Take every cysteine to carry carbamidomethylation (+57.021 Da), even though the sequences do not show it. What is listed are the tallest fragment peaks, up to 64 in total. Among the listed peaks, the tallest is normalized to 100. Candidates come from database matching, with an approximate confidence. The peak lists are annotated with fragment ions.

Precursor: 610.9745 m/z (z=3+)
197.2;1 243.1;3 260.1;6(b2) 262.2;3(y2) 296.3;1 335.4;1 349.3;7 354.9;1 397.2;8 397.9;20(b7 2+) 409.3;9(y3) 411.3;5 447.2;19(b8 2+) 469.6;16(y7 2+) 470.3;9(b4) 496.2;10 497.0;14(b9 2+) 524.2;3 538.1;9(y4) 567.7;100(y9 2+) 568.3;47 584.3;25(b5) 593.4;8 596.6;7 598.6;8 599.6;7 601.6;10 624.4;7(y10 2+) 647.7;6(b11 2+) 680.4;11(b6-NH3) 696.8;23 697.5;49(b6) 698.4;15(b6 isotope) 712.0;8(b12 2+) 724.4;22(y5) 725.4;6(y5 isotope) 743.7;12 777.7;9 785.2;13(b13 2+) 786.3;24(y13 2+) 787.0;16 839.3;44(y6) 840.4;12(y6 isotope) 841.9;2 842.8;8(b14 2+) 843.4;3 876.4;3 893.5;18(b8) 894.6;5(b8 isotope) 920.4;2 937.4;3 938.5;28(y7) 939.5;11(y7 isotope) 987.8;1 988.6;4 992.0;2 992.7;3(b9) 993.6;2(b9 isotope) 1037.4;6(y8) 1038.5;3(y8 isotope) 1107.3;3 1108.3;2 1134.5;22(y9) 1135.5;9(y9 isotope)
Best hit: VCPINLPVVDWEFDK [near certain]
Theoretical neutral mass: 1829.9022 Da; Precursor error: -0.3 ppm; Bonds covered: 12 of 14; Protein match: NAD(P)H-quinone oxidoreductase subunit I (ndhI, Q8KX59); Residues: 73-87; Precursor neutral mass: 1829.902 Da; Order not shown by the fragments: V1-C2, P3-I4

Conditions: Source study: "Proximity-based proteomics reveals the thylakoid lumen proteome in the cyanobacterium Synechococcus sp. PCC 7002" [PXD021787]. The study's record names Synechococcus sp. and Picosynechococcus sp. PCC 7002. Recorded for this sample: strain: PCC 7002; material: cells; medium: A+ medium, 37 °C, continuous light; treatment: biotin-phenol 2.5 mM 30 min then H2O2 10 mM 1 min (APEX2 labelling); extract: streptavidin enrichment of biotinylated proteins, on-bead trypsin digest. Proteins were subjected to digestion with trypsin. The measurements were made on Q Exactive HF-X. Low-resolution MS/MS; allow 0.5 m/z on fragment masses.